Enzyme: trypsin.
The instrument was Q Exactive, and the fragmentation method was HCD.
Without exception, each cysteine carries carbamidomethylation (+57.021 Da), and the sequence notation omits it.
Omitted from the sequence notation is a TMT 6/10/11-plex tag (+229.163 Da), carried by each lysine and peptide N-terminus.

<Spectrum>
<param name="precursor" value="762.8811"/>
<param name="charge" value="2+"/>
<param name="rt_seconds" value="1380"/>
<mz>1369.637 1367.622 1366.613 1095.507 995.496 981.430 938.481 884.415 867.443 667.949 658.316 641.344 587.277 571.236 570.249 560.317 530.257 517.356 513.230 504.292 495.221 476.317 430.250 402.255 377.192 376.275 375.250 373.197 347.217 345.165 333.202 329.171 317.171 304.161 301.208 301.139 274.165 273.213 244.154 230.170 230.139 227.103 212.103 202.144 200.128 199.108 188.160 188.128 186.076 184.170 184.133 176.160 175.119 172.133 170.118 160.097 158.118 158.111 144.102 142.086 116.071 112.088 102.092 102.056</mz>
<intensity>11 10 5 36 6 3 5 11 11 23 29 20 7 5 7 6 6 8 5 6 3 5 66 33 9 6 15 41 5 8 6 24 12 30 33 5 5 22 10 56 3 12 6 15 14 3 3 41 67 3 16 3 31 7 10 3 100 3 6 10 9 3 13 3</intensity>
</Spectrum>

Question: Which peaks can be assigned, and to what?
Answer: y1 175.119, y2 304.161, y4 530.257, y5 587.277, y6 658.316, y8 884.415, y10 1095.507, b1 301.208, b2 430.250, b4 641.344, b6 867.443, b7 938.481, b8 995.496, y4-NH3 513.230, y5-NH3 570.249, y9-NH3 981.430, a1 273.213, a2 402.255, immonium E 102.056, immonium R-NH3 112.088, cleaved tag 230.170

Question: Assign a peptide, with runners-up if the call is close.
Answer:
* AEPNPEAGPEER (almost certain)

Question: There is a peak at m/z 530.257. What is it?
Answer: What appears at m/z 530.257 is y4, namely the last 4 residues (PEER), charge 1+.